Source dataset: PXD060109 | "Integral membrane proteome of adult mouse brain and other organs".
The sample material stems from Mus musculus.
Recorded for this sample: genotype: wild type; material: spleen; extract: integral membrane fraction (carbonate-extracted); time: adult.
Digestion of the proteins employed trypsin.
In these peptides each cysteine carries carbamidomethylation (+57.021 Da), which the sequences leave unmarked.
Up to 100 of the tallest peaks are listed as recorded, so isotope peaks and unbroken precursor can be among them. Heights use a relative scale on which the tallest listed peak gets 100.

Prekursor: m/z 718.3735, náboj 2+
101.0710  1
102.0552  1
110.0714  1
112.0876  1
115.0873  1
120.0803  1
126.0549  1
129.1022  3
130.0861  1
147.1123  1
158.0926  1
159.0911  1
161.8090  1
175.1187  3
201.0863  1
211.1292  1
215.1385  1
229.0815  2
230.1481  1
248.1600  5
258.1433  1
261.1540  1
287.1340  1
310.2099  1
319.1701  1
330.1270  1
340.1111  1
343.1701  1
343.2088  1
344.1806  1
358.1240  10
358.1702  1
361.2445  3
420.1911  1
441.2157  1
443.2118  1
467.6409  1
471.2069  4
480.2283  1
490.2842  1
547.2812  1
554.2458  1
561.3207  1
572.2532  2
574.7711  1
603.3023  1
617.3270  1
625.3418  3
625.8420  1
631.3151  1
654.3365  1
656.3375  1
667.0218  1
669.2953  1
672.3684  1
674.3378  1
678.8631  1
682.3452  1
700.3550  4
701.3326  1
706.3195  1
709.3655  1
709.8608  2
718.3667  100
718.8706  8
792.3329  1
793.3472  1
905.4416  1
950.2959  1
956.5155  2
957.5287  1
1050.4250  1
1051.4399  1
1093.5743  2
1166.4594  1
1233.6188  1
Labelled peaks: 175.1187 -> y1, 617.3270 -> y5, 956.5155 -> y8, 1093.5743 -> y9, 547.2812 -> y9^2, 625.3418 -> y10^2, 343.1701 -> b3, 480.2283 -> b4, 706.3195 -> b6, 574.7711 -> b10^2, 631.3151 -> b11^2, 158.0926 -> y1-NH3, 674.3378 -> y11-NH3^2, 709.3655 -> prec-H2O^2, 709.8608 -> prec-NH3^2, 718.3667 -> prec^2, 101.0710 -> imm(Q), 102.0552 -> imm(E), 110.0714 -> imm(H), 112.0876 -> imm(R-NH3), 625.8420 -> y10^2 iso1, 718.8706 -> prec^2 iso1
Leading candidate: ADRHPELSQNLR
Certainty: 0.99
Mods: none | Monoisotopic mass: 1434.7328 Da | Precursor error: -0.2 ppm | Intensity explained: 69% | Bond coverage: 7 of 11 | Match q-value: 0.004 | Taxon: Mus musculus | Precursor neutral mass: 1434.732 Da | Stretches of unproven order: A1-D2, P5-E6, S8-N10